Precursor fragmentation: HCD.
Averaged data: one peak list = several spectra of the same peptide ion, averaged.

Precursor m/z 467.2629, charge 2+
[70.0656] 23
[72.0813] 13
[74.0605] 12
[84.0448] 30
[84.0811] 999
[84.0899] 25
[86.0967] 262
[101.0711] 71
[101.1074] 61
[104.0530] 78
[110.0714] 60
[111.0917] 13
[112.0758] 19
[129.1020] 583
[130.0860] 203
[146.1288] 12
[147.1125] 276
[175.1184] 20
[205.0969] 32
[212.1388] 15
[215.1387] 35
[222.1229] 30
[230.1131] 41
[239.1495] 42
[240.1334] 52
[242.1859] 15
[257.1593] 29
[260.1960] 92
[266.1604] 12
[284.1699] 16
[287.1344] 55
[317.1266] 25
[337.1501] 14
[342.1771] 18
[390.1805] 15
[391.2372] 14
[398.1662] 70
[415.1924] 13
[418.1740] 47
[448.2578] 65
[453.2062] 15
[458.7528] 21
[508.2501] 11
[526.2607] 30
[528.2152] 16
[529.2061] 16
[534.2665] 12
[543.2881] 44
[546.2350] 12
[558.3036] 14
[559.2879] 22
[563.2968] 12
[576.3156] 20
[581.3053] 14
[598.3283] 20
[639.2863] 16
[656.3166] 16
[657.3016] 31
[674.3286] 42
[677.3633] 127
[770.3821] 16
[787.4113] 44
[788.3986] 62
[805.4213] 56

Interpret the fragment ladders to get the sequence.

The precursor at m/z 467.2629 with charge 2+ has a neutral mass of 932.511 Da.

y ladder from the C-terminus, baseline water + proton = 19.018:
y1 147.1125: +128.0947 = K
y2 260.1960: +113.0835 = L/I
y3 391.2372: +131.0412 = M
y4 448.2578: +57.0206 = G
y5 576.3156: +128.0578 = Q
y6 677.3633: +101.0477 = T
y7 805.4213: +128.0580 = Q
End of the y ladder to MH+: 128.10 = K

b ladder (N-terminus first), start = proton (1.007):
b2 257.1593: +256.1520 = tentatively K + Q, order unknown
b? 543.2881: +286.1288 = a stretch that the mass alone does not identify
b? 674.3286: +131.0405 = M
b? 787.4113: +113.0827 = L/I
From the last b ion to the whole peptide (MH+ - H2O): 128.10 = K

Result: KQTQGMIK, 932.511 Da (calculated). The steps do not tell L from I, so the letters chosen there are not shown by the ladders.

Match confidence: 0.99
Matched peaks:
m/z 74.06: Imm-T
m/z 84.04: Imm-Q-NH3
m/z 84.08: Imm-K-NH3
m/z 86.10: Imm-L/I
m/z 101.07: Imm-Q
m/z 101.11: a1
m/z 104.05: Imm-M
m/z 129.10: y1-H2O
m/z 130.09: y1-NH3
m/z 147.11: y1
m/z 230.11: internal QT
m/z 239.15: b2-H2O
m/z 240.13: b2-NH3
m/z 242.19: y2-H2O
m/z 257.16: b2
m/z 260.20: y2
m/z 287.13: internal TQG
m/z 317.13: internal QGM
m/z 391.24: y3
m/z 415.19: internal QTQG
m/z 418.17: internal TQGM
m/z 448.26: y4
m/z 458.75: prec-NH3²⁺
m/z 526.26: b5-NH3
m/z 543.29: b5
m/z 559.29: y5-NH3
m/z 576.32: y5
m/z 656.32: b6-H2O
m/z 657.30: b6-NH3
m/z 674.33: b6
m/z 677.36: y6
m/z 770.38: b7-NH3
m/z 787.41: b7
m/z 788.40: y7-NH3
m/z 805.42: y7